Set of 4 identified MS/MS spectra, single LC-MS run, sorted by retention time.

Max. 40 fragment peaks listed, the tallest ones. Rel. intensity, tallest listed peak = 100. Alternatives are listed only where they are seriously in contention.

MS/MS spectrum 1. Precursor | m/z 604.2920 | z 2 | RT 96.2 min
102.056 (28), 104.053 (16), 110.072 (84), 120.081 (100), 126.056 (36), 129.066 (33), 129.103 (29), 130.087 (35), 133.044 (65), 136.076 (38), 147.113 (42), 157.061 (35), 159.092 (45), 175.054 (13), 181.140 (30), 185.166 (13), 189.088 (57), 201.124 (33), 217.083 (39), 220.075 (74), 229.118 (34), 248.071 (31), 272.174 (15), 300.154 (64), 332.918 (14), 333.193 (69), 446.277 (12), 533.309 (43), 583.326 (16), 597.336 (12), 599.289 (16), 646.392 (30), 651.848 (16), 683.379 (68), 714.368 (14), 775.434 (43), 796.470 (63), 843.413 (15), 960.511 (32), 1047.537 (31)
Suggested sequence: C(cam)SGQELSLWK - very high, 99%
Precursor error: -0.7 ppm
Explained intensity: 41%
Stretches of unproven order: G3-Q4
Assignments: {"102.056": "E immonium", "129.103": "y1-H2O", "130.087": "y1-NH3", "133.044": "a1", "147.113": "y1", "159.092": "W immonium", "220.075": "a2", "248.071": "b2", "333.193": "y2", "446.277": "y3", "533.309": "y4", "646.392": "y5", "775.434": "y6", "960.511": "y8", "1047.537": "y9"}

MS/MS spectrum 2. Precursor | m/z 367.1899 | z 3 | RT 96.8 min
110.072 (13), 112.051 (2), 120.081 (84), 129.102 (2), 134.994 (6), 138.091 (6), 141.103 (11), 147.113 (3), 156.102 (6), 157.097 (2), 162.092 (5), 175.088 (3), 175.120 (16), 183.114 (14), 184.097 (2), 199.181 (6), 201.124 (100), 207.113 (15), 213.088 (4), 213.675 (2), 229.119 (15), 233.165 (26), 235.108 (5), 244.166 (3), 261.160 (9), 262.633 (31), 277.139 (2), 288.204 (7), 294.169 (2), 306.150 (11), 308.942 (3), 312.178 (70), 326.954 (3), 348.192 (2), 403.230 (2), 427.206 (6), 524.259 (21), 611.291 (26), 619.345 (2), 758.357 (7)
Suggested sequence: DLLFSPDHR - very high, 99%
Precursor error: +1.9 ppm
Explained intensity: 83%
Stretches of unproven order: D1-L2
Assignments: {"110.072": "H immonium", "120.081": "F immonium", "175.120": "y1", "201.124": "a2", "207.113": "int FS-CO", "213.088": "int PD", "229.119": "b2", "233.165": "int LF-CO", "235.108": "int FS", "261.160": "int LF", "262.633": "y4++", "294.169": "y2-H2O", "306.150": "y5++", "312.178": "y2", "348.192": "int LFS", "427.206": "y3", "524.259": "y4", "611.291": "y5", "758.357": "y6"}

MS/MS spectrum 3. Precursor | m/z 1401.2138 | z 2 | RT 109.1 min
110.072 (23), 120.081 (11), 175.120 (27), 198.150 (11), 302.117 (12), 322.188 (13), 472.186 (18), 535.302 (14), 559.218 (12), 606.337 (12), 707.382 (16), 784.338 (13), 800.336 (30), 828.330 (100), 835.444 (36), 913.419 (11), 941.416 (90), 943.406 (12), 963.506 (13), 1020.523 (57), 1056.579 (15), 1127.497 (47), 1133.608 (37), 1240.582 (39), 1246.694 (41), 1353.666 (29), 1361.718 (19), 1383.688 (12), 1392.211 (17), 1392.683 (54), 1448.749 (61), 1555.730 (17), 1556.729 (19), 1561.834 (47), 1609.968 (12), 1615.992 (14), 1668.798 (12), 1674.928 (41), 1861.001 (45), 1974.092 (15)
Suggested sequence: (ac)-MQSTSNHLWLLSDILGQGATANVFR - very high, 99%
Precursor error: +5.9 ppm
Explained intensity: 92%
Stretches of unproven order: M1-Q2, S3-H7, G18-A19, N22-V23
Assignments: {"110.072": "H immonium", "120.081": "F immonium", "175.120": "y1", "302.117": "b2", "322.188": "y2", "472.186": "b4-H2O", "535.302": "y4", "559.218": "b5-H2O", "606.337": "y5", "707.382": "y6", "800.336": "a7", "828.330": "b7", "835.444": "y8", "913.419": "a8", "941.416": "b8", "963.506": "y9", "1020.523": "y10", "1127.497": "b9", "1133.608": "y11", "1240.582": "b10", "1246.694": "y12", "1353.666": "b11", "1361.718": "y13", "1392.211": "precursor-H2O++", "1392.683": "precursor-NH3++", "1448.749": "y14", "1555.730": "b13", "1556.729": "b13 iso1", "1561.834": "y15", "1668.798": "b14", "1674.928": "y16", "1861.001": "y17", "1974.092": "y18"}

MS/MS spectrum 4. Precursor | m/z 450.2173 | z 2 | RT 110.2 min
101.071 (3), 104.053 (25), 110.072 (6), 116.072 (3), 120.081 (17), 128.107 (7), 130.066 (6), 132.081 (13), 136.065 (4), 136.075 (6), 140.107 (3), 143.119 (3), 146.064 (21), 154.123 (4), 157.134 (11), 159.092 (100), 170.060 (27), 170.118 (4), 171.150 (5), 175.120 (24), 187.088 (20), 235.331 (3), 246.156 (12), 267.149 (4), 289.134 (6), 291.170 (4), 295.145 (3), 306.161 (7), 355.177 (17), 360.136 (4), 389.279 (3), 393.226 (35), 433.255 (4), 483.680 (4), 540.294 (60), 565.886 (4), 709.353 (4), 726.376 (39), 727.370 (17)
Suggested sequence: (ac)-MWFFAR - very high, 99%
Precursor error: +4.5 ppm
Explained intensity: 68%
Stretches of unproven order: none
Assignments: {"104.053": "M immonium", "120.081": "F immonium", "146.064": "a1", "159.092": "W immonium", "175.120": "y1", "246.156": "y2", "267.149": "int FF-CO", "295.145": "int FF", "355.177": "y5-NH3++", "360.136": "b2", "393.226": "y3", "540.294": "y4", "709.353": "y5-NH3", "726.376": "y5"}

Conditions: Organism of origin: Homo sapiens. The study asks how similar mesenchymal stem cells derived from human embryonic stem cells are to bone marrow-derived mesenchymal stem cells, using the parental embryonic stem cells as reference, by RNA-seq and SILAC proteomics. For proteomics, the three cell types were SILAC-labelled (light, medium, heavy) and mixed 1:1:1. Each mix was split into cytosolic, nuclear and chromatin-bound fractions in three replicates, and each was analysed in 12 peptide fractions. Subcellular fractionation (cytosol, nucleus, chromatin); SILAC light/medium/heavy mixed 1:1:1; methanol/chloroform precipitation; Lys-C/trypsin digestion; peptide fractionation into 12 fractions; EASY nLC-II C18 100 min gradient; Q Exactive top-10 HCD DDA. Experimental condition: material: cultured cells; method: SILAC triplex (light, medium, heavy), Q Exactive HCD DDA; mixed cell types: embryonic stem cells, embryonic stem cell-derived MSC, bone marrow-derived MSC; extract: cytosolic protein fraction; fraction: 4. Cleavage enzyme: trypsin. Ions fragmented via HCD.